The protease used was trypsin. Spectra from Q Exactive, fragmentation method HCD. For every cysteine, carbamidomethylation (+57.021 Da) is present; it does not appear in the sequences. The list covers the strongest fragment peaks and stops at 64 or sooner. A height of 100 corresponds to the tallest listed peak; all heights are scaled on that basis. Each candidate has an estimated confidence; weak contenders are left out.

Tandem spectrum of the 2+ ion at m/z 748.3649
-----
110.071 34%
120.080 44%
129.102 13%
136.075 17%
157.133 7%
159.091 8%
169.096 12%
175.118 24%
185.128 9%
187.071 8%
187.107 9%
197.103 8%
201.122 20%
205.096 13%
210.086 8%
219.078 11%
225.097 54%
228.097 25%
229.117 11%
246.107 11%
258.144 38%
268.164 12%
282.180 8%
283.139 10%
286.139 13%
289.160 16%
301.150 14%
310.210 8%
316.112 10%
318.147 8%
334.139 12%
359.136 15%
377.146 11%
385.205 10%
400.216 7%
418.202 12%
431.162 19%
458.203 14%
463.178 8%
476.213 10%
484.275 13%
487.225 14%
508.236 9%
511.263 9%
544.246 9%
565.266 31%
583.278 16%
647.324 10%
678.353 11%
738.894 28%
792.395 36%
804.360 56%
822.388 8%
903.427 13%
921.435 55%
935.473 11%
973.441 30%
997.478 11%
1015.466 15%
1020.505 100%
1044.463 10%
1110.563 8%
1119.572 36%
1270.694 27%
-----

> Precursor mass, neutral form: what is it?
1494.715 Da. Working: subtract the proton mass 1.00728 from the m/z, then multiply by 2.

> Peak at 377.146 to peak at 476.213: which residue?
Taking the difference yields 99.067, in agreement with valine (V), residue mass 99.068.

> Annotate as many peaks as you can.
mz,ion
175.118,y1 +R
289.160,y2 +N
418.202,y3 +E
565.266,y4 +F
678.353,y5 +I
792.395,y6 +N
921.435,y7 +E
1020.505,y8 +V
1119.572,y9 +V
246.107,b3 +GTS
377.146,b4 +M
476.213,b5 +V
903.427,y7-H2O
228.097,b3-H2O
359.136,b4-H2O
458.203,b5-H2O
318.147,internal SMV
120.080,immonium F

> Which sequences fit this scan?
GTSMVVENIFENR (prob. 99%)